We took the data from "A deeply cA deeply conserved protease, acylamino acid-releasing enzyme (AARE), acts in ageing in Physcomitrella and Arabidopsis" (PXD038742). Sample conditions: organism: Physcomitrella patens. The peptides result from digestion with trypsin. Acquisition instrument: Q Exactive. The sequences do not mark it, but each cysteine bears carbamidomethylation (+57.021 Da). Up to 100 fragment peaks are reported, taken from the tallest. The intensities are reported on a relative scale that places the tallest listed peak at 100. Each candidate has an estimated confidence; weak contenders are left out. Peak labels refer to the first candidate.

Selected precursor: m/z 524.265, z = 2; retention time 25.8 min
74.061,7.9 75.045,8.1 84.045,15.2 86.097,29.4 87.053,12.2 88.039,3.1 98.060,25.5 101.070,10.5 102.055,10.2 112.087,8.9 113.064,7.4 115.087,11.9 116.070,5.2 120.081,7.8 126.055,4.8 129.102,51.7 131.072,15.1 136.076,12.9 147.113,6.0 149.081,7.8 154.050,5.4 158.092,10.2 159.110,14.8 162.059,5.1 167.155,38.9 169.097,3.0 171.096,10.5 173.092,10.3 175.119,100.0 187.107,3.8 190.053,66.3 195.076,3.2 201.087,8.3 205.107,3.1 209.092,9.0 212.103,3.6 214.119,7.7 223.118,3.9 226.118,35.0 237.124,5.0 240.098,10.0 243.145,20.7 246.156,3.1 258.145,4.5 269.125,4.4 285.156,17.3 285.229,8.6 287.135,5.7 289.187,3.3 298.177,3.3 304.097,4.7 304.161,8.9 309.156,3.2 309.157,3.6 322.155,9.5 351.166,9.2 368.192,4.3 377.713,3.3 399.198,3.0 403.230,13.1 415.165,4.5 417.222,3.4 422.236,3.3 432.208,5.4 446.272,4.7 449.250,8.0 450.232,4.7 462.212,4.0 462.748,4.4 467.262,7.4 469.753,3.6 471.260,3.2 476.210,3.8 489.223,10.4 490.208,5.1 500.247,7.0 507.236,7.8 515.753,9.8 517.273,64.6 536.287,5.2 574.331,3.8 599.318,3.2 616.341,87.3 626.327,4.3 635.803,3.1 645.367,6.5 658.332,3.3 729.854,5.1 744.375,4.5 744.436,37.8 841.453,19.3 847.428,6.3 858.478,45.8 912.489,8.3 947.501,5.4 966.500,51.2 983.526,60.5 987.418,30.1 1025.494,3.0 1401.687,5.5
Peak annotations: y1 = 175.119 | y2 = 304.161 | y3 = 403.230 | y4 = 517.273 | y5 = 616.341 | y6 = 744.436 | y7 = 858.478 | b1 = 190.053 | b2 = 304.097 | b6 = 744.375 | y1-NH3 = 158.092 | y2-NH3 = 287.135 | y4-NH3 = 500.247 | y5-NH3 = 599.318 | y7-NH3 = 841.453 | b2-CH4SO = 240.098 | b3-CH4SO = 368.192 | b3-NH3 = 415.165 | b4-CH4SO = 467.262 | a1 = 162.059 | p-NH3++ = 515.753 | E-H2O immonium = 84.045 | E immonium = 102.055 | R-NH3 immonium = 112.087
Likeliest peptide: (+42.01)-M(+15.99)NKVNVER (prob. 0.99)
Mods: acetylation on the N-terminus and oxidation on M1
Theoretical neutral mass: 1046.5179 Da
Share of listed intensity explained: 42%
Bonds covered: 7 of 7
Source protein: AtTam37 zinc finger domain-containing protein (LOC112280408, A0A2K1LAM4)
Protein positions: 1-8
Measured neutral mass: 1046.515 Da